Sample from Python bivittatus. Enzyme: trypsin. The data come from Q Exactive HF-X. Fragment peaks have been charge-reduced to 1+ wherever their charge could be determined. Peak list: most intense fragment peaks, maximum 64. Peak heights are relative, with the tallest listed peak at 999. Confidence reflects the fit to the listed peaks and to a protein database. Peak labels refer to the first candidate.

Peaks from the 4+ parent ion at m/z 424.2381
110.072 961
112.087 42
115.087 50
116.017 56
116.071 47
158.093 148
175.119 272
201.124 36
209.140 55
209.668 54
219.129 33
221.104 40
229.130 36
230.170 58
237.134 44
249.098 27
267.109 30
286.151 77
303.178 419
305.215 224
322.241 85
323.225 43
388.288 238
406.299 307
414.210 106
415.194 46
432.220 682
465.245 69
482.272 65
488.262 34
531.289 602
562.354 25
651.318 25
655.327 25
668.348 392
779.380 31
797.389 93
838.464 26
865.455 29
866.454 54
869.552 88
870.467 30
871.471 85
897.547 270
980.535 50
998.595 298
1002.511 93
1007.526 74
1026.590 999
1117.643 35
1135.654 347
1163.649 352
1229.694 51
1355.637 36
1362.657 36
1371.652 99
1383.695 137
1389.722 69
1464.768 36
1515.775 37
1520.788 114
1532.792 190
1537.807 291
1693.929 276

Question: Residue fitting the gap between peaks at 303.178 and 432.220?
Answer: Subtraction gives 129.042, which matches the residue mass of glutamate (E) (129.043).

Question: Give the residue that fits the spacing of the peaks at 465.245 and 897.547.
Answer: Delta = 432.302; match: lysine (K) with a TMTpro tag (residue mass 432.302).

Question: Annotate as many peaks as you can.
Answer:
110.072 Imm-H
112.087 Imm-R-NH3
158.093 y1-NH3
175.119 y1
209.140 int HV-CO
229.130 y2-NH3
237.134 int HV
249.098 int EH-H2O
267.109 int EH
286.151 y3-NH3
303.178 y3
305.215 tag ion
414.210 y4-H2O
415.194 y4-NH3
432.220 y4
465.245 b1
531.289 y5
562.354 int K[TMTpro]E
651.318 y6-NH3
668.348 y6
779.380 y7-H2O
797.389 y7
869.552 a2
897.547 b2
998.595 a3
1026.590 b3
1135.654 a4
1163.649 b4
1229.694 y8
1693.929 prec

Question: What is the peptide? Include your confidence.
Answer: [TMTpro]-C[Carbamidomethyl]K[TMTpro]EHVEGAR (very high, 99%)